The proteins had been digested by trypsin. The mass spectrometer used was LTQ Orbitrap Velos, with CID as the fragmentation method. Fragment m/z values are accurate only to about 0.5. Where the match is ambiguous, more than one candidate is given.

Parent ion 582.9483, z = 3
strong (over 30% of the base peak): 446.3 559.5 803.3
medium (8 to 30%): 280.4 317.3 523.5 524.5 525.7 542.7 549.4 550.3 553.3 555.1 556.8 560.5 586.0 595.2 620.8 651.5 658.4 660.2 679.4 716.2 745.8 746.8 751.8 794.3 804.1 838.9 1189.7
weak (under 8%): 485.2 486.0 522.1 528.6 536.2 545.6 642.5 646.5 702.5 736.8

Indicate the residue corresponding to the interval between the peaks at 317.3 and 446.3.
Peak-to-peak difference 129.0; matches glutamate (E), residue mass 129.0.

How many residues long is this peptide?
16 residues.

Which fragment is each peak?
y5 2+	280.4
y3	317.3
y4	446.3
b10 2+	545.6
y5	559.5
y5 iso1	560.5
b11-H2O 2+	586.0
b11 2+	595.2
y11 2+	620.8
b12-H2O 2+	642.5
b12 2+	651.5
y6	658.4
b13 2+	716.2
y13 2+	745.8
b14 2+	751.8
y14 2+	803.3

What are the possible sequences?
- AADSYLDHESVIEAAR (confidence 0.99)

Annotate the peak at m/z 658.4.
The identity of the m/z 658.4 peak is y6: the last 6 residues (VIEAAR), charge 1+.